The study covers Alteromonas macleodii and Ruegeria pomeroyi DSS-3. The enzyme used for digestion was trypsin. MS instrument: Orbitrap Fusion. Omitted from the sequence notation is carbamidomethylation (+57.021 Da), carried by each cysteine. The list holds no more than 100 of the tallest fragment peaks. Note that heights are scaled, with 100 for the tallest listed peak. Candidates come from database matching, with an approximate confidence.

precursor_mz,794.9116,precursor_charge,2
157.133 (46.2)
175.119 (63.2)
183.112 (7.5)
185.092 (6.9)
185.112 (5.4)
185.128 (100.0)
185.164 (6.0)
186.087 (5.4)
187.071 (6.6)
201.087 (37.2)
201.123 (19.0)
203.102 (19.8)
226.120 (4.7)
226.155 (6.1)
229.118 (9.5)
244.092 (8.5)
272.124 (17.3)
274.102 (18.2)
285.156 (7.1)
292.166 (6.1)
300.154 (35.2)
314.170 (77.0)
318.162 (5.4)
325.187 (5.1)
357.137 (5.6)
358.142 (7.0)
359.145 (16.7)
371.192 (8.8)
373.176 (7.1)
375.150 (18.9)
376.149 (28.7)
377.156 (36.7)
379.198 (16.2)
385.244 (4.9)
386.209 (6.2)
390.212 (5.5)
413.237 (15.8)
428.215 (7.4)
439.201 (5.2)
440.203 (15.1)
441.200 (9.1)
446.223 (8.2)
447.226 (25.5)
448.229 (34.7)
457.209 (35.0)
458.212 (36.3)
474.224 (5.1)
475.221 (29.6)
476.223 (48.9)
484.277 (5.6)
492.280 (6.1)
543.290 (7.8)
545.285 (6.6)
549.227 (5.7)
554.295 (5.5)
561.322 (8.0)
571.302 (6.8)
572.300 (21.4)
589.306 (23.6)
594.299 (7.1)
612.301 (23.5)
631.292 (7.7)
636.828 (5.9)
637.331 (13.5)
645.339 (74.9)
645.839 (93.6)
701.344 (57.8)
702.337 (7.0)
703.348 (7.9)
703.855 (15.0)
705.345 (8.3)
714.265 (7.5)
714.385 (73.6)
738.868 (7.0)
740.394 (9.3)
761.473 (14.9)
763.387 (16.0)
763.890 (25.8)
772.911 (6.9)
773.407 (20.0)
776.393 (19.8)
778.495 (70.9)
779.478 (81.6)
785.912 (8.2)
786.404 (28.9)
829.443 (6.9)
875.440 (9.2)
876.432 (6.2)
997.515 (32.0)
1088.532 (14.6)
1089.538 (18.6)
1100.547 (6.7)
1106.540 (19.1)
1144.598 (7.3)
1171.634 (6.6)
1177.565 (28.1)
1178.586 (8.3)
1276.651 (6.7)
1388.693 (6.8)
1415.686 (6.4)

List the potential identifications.
LADQFGSRPGAVTNR [secure]

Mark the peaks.
y1 +R 175.119, y3 +TN 390.212, y7 714.385, y12++ 645.339, b2 +LA 185.128, b3 +D 300.154, b4 +Q 428.215, b8 875.440, b11 +PGA 1100.547, y3-NH3 373.176, y5-NH3 543.290, y10-NH3 997.515, y11-NH3 1144.598, y11-H2O++ 572.300, y12-NH3++ 636.828, a2 157.133, precursor-H2O++ 785.912, precursor-NH3++ 786.404, int PGA 226.120, int PGAV 325.187, int FGSR 448.229, y12++ iso1 645.839

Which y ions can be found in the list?
y1, y3, y7 and y12.

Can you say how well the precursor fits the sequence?
From the calculated m/z, 794.9132, an error of -2.0 ppm follows.